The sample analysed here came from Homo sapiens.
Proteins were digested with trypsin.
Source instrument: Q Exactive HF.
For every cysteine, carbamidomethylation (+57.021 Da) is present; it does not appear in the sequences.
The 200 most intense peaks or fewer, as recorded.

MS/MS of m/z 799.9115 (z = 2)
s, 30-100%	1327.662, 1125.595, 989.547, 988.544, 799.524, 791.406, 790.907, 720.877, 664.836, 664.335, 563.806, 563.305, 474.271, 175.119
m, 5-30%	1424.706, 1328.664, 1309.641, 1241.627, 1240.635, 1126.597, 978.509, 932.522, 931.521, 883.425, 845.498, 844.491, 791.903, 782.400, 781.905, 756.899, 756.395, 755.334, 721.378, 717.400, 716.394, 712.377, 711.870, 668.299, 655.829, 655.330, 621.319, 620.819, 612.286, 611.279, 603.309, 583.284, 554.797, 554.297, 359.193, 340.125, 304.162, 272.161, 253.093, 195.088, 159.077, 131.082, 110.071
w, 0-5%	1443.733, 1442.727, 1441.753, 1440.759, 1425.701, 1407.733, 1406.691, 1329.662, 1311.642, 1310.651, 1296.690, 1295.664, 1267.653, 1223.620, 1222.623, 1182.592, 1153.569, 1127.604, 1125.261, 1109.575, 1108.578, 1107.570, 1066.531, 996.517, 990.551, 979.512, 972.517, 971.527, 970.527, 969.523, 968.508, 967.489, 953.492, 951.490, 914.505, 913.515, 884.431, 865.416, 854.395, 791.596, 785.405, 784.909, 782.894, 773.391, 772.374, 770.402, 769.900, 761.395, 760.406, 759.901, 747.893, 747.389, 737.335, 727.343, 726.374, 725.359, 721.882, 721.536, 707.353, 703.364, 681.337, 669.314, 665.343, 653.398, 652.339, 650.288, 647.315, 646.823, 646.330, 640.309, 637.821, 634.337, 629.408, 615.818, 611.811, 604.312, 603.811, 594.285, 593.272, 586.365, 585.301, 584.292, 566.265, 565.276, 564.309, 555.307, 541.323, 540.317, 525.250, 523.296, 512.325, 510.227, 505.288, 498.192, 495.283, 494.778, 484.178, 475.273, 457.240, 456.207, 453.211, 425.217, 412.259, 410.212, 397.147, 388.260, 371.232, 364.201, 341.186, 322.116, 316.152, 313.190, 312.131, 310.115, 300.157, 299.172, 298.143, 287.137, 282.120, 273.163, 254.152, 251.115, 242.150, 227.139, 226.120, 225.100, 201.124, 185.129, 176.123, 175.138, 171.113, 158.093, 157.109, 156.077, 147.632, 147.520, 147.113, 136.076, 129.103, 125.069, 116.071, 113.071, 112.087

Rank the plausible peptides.
SAISN(deam)HGSKIEGLER
Match confidence: confident
Alternative assignments: none in contention

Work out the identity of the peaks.
immonium H (110.071), immonium R-NH3 (112.087), a2 (131.082), y1-H2O (157.109), y1-NH3 (158.093), b2 (159.077), internal GL (171.113), y1 (175.119), y1 iso1 (176.123), internal AI (185.129), internal HG (195.088), internal IS (201.124), internal N(deam)H-CO (225.100), internal N(deam)H (253.093), b3-H2O (254.152), b3 (272.161), b3 iso1 (273.163), internal HGS (282.120), y2-NH3 (287.137), internal ISN(deam)-H2O (298.143), internal IEG (300.157), y2 (304.162), internal N(deam)HG (310.115), internal ISN(deam) (316.152), internal SN(deam)H-H2O (322.116), internal SN(deam)H (340.125), b4-H2O (341.186), b4 (359.193), internal KIE (371.232), internal SN(deam)HG (397.147), internal ISN(deam)H (453.211), b5-H2O (456.207), y4-NH3 (457.240), y4 (474.271), y4 iso1 (475.273), y9++ (494.778), y9++ iso1 (495.283), y10-H2O++ (554.297), y10-H2O++ iso1 (554.797), y10++ (563.305), y10++ iso1 (563.806), y10++ iso2 (564.309), b12-NH3++ (583.284), b6-H2O (593.272), y5 (603.309), y5 iso1 (604.312), b6 (611.279), y11-H2O++ (611.811), b6 iso1 (612.286), y11++ (620.819), y11++ iso1 (621.319), a7 (640.309), b7-H2O (650.288), y12-H2O++ (655.330), y12-H2O++ iso1 (655.829), y12++ (664.335), y12++ iso1 (664.836), y12++ iso2 (665.343), b7 (668.299), y13-H2O++ (711.870), y13-H2O++ iso1 (712.377), y6 (716.394), y6 iso1 (717.400), y13++ (720.877), y13++ iso1 (721.378), y13++ iso2 (721.882), a8 (727.343), y14-H2O++ (747.389), y14-H2O++ iso1 (747.893), b8 (755.334), y14++ (756.395), y14++ iso1 (756.899), p-H2O++ (790.907), p-H2O++ iso1 (791.406), p-H2O++ iso2 (791.903), y7 (844.491), y7 iso1 (845.498), b9-H2O (865.416), b9 (883.425), b9 iso1 (884.431), y8-H2O (913.515), y8 (931.521), y8 iso1 (932.522), y9-H2O (970.527), b10-H2O (978.509), b10-H2O iso1 (979.512), y9 (988.544), y9 iso1 (989.547), y9 iso2 (990.551), b10 (996.517), y10-NH3 (1108.578), y10-NH3 iso1 (1109.575), y10 (1125.595), y10 iso1 (1126.597), y10 iso2 (1127.604), y11-H2O (1222.623), y11-H2O iso1 (1223.620), y11 (1240.635), b13 (1295.664), y12-H2O (1309.641), y12-H2O iso1 (1310.651), y12 (1327.662), y12 iso1 (1328.664), y12 iso2 (1329.662), b14-H2O (1406.691), b14 (1424.706), b14 iso1 (1425.701), y13 (1440.759), y13 iso1 (1441.753)

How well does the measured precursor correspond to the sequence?
From the calculated m/z, 799.9103, an error of +1.5 ppm follows.